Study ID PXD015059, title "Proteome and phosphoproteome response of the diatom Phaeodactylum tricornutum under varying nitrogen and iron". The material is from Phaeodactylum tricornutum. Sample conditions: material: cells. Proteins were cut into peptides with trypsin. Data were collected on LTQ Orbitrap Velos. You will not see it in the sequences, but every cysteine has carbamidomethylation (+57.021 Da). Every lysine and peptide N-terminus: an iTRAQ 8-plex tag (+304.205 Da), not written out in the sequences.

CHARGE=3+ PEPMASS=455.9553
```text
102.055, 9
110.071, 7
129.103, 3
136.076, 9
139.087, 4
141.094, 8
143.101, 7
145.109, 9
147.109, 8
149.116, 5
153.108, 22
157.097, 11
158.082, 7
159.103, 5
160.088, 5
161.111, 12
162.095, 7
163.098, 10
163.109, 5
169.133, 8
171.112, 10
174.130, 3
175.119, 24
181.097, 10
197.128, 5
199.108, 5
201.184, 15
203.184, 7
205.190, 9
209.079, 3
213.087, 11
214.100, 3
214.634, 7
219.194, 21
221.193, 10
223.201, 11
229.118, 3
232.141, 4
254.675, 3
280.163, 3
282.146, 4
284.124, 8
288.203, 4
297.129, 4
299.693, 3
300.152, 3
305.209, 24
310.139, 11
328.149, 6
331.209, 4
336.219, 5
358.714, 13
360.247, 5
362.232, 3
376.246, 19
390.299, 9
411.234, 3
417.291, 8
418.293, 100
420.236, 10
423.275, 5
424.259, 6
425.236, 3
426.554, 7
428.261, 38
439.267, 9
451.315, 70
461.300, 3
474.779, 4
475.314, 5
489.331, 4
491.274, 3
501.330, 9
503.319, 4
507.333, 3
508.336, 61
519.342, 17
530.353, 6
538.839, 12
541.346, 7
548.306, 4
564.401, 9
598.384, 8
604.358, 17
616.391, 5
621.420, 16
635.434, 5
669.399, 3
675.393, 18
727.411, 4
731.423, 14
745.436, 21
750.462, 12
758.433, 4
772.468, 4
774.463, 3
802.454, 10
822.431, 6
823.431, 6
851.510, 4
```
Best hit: IPTELGK
How sure: almost certain, 99%
Other contenders: none in contention
Calculated mass: 1364.8489 Da; Precursor error: -3.5 ppm; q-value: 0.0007; Protein match: Large ribosomal subunit protein bL21c (rpl21, A0T0G3); Protein's organism: Phaeodactylum tricornutum; Residues whose order the peaks leave open: none
Assignments: 451.315 [y1], 508.336 [y2], 254.675 [y2(2+)], 621.420 [y3], 750.462 [y4], 851.510 [y5], 474.779 [y6(2+)], 418.293 [b1], 616.391 [b3], 745.436 [b4], 598.384 [b3-H2O], 390.299 [a1], 300.152 [ELG internal], 310.139 [PTE-H2O internal], 328.149 [PTE internal], 102.055 [imm E], 305.209 [whole tag]